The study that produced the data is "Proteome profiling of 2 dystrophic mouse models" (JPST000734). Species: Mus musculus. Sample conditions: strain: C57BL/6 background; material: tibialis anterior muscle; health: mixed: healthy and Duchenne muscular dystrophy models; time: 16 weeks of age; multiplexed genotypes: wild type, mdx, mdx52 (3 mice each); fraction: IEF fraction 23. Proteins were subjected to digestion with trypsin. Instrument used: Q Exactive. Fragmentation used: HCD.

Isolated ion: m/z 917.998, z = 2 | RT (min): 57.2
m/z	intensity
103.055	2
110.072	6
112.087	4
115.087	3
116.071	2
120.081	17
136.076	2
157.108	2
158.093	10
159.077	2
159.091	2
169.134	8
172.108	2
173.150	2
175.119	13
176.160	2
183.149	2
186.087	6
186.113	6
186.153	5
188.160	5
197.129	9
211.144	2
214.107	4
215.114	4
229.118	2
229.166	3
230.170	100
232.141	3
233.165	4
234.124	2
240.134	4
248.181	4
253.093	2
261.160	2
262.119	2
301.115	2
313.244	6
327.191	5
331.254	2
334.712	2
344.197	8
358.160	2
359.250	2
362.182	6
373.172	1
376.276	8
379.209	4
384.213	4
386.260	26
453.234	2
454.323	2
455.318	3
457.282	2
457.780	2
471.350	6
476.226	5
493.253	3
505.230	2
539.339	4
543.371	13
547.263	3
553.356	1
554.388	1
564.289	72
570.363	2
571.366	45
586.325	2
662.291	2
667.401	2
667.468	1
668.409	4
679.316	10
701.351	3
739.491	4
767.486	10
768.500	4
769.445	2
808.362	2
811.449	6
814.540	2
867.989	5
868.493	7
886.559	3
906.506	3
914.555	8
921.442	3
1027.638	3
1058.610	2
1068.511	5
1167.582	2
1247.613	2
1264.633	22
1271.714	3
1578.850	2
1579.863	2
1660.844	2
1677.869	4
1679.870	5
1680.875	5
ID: (tmt)-IK(succ)PVFIEDANFGR
ID confidence: 90%
Mods: a TMT 6/10/11-plex tag on the N-terminus and succinylation on K2
Calculated monoisotopic mass: 1833.9828 Da
Intensity explained: 69%
Cleavages seen: 11 of 12
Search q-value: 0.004
From protein: Voltage-dependent calcium channel subunit alpha-2/delta-1 (Cacna2d1, O08532)
Taxon: Mus musculus
Measured neutral mass: 1833.981 Da
Order not shown by the fragments: I1-K2
Peak annotations:
112.087,imm R-NH3
120.081,imm F
157.108,y1-H2O
158.093,y1-NH3
169.134,PV-CO internal
175.119,y1
186.087,AN internal
197.129,PV internal
215.114,y2-NH3
230.170,whole tag
232.141,y2
233.165,FI-CO internal
234.124,NF-CO internal
261.160,FI internal
262.119,NF internal
301.115,DAN internal
344.197,PVF internal
358.160,IED internal
362.182,y3-NH3
379.209,y3
457.282,PVFI internal
476.226,y4-NH3
493.253,y4
505.230,FIED internal
543.371,a2
547.263,y5-NH3
553.356,b2-H2O
564.289,y5
571.366,b2
586.325,PVFIE internal
662.291,y6-NH3
679.316,y6
701.351,PVFIED internal
739.491,a4
767.486,b4
808.362,y7
886.559,a5
914.555,b5
921.442,y8
1027.638,b6
1068.511,y9
1167.582,y10
1247.613,y11-NH3
1264.633,y11
1271.714,b8